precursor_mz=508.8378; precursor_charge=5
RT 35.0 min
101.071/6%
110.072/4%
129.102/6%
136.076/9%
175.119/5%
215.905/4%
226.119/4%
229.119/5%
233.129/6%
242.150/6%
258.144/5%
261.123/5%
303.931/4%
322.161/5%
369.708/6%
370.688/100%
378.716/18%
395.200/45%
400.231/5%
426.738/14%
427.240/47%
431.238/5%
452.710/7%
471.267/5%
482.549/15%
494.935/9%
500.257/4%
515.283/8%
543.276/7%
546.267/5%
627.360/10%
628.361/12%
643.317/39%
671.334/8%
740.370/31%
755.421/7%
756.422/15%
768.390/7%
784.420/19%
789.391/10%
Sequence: HQEETAHAPGQPLHC[Carbamidomethyl]STGSPGDVK - 0.60
Annotation: 515.283: y5; 258.144: y5 2+; 546.267: y16 3+; 129.102: y1-H2O; 101.071: immonium Q; 110.072: immonium H
Probably co-isolated: YPQGVAPQR (2+), giving 175.119: y1; 261.123: b2; 400.231: y3; 471.267: y4; 627.360: y6; 755.421: y7

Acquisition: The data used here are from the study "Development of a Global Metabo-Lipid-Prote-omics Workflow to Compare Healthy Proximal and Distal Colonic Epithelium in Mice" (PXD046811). Sample species: Mus musculus. Recorded for this sample: genotype: wild type; health: healthy. For digestion, trypsin was used. Mass spectrometer: Q Exactive HF-X. Fragmentation method: HCD.